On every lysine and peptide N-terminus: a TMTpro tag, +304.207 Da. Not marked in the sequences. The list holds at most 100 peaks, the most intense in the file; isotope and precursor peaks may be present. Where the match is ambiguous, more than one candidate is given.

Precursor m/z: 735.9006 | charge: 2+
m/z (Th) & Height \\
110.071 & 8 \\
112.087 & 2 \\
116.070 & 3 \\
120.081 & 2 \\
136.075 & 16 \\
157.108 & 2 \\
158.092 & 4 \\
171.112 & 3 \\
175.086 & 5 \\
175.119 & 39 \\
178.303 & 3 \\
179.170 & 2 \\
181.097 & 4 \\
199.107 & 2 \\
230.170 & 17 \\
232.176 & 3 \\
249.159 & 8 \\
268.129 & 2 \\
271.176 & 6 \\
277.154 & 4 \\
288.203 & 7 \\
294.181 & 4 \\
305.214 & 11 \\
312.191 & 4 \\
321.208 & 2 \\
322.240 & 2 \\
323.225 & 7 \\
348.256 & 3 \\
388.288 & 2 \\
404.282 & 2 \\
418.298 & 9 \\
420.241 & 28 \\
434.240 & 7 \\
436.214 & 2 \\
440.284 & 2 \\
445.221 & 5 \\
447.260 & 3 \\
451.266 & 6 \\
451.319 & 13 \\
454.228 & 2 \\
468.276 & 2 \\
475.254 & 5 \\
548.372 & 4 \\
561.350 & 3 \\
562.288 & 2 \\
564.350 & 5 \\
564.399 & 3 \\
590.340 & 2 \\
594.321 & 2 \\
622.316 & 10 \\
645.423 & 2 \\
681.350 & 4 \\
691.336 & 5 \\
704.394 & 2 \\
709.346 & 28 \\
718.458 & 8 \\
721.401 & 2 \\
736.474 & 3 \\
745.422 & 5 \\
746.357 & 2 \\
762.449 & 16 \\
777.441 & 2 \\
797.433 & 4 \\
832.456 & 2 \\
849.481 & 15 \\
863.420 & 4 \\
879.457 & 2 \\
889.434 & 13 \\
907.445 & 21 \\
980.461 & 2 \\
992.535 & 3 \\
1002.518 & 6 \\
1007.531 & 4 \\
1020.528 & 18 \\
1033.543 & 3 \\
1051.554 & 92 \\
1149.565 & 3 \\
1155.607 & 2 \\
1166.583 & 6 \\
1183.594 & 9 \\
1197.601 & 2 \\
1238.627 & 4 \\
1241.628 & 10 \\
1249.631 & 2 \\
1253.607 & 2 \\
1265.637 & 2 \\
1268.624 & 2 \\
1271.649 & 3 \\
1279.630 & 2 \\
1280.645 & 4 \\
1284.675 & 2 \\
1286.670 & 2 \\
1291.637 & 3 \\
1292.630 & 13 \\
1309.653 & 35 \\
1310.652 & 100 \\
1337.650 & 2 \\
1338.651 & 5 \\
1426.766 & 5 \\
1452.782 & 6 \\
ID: DW(ox)SPTLYIR, probability 0.90
Mods: oxidation on W2 | Monoisotopic mass: 1469.7839 Da | Precursor error: +1.9 ppm | Intensity explained: 53% | Cleavages seen: 7 of 8 | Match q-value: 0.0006 | Protein: Glycerol-3-phosphate dehydrogenase, mitochondrial (Gpd2, Q64521) | Position in protein: 474-482 | Organism: Mus musculus | Observed mass: 1469.787 Da | Order not fixed by the main ion series: P4-T5
Labelled peaks:
y1 +R 175.12
y2 +I 288.20
y3 +Y 451.27
y4 +L 564.35
y6 +PT 762.45
y7 +S 849.48
y8 +W(ox) 1051.55
b1 +D 420.24
b2 +W(ox) 622.32
b3 +S 709.35
b5 +PT 907.45
b6 +L 1020.53
b7 +Y 1183.59
y1-H2O 157.11
y1-NH3 158.09
y2-NH3 271.18
y3-NH3 434.24
y6-NH3 745.42
y7-NH3 832.46
y8-H2O 1033.54
b3-H2O 691.34
b5-H2O 889.43
b6-H2O 1002.52
a2 594.32
a3 681.35
a5 879.46
a6 992.54
int. PT-CO 171.11
int. PT-H2O 181.10
int. PT 199.11
int. LY-CO 249.16
int. LY 277.15
int. PTL-H2O 294.18
int. PTL 312.19
int. PTLY 475.25
imm(R-NH3) 112.09
imm(Y) 136.08
cleaved tag 305.21

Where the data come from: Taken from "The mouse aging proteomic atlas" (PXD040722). The sample material stems from Mus musculus. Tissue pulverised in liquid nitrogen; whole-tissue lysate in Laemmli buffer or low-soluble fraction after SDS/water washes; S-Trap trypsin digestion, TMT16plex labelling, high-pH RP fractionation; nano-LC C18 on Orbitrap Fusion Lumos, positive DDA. Sample conditions: strain: C57BL/6J; genotype: wild type; mixed in run: ages 6, 15, 24 and 30 months. The digestion used trypsin. Measurements were performed with Orbitrap Fusion Lumos as the instrument.